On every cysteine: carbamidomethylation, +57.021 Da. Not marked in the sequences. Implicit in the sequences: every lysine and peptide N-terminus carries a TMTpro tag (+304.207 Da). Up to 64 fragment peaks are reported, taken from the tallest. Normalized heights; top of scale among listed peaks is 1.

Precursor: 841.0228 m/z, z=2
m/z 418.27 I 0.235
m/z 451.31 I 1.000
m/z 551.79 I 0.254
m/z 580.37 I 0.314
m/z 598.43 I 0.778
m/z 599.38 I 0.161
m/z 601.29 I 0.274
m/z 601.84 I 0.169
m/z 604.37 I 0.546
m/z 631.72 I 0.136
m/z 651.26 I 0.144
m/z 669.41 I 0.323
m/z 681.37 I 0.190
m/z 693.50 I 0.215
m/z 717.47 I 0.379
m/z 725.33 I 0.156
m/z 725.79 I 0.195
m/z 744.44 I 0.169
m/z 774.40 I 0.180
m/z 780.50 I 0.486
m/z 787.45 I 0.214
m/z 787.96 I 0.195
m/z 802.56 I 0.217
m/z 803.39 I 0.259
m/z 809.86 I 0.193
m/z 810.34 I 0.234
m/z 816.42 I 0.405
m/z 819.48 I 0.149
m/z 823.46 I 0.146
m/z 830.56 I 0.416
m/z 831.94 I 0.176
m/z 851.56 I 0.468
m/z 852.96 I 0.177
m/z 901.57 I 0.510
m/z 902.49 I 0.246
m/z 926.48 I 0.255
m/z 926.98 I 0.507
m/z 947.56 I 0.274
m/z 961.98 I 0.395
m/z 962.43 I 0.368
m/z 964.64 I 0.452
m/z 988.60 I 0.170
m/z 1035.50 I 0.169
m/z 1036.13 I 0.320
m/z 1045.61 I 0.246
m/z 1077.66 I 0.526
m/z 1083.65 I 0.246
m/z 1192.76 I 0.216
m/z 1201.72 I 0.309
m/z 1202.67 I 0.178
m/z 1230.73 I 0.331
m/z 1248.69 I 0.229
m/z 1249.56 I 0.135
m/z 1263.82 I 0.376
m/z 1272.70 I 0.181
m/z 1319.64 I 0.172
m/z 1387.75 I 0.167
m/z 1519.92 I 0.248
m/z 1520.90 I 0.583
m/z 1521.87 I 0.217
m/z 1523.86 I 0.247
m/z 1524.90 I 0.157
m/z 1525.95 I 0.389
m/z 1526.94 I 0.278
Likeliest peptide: LADLLASLEK (0.99)
Calculated monoisotopic mass: 1680.0319 Da | Intensity explained: 42% | Bond coverage: 9 of 9 | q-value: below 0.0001 | Source protein: Acetylornithine aminotransferase (KY5_0298c, A0A291Q1E7) | Location: 546-555 | Species: Streptomyces formicae | Neutral mass: 1680.031 Da
Assigned peaks:
418.27 b1
451.31 y1
580.37 y2
604.37 b3
693.50 y3
717.47 b4
780.50 y4
802.56 a5
830.56 b5
831.94 precursor-H2O++
851.56 y5
901.57 b6
902.49 b6 M+1
947.56 y6-NH3
964.64 y6
988.60 b7
1077.66 y7
1083.65 b8-H2O
1192.76 y8
1230.73 b9
1263.82 y9

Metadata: Source species: Streptomyces formicae. Conditions of this sample: material: whole-cell biomass; medium: SFM agar; time: 5 days growth. The proteins were cleaved with trypsin. Spectra were acquired by CID fragmentation; the instrument was Orbitrap Eclipse. Low-resolution MS/MS; allow 0.5 m/z on fragment masses.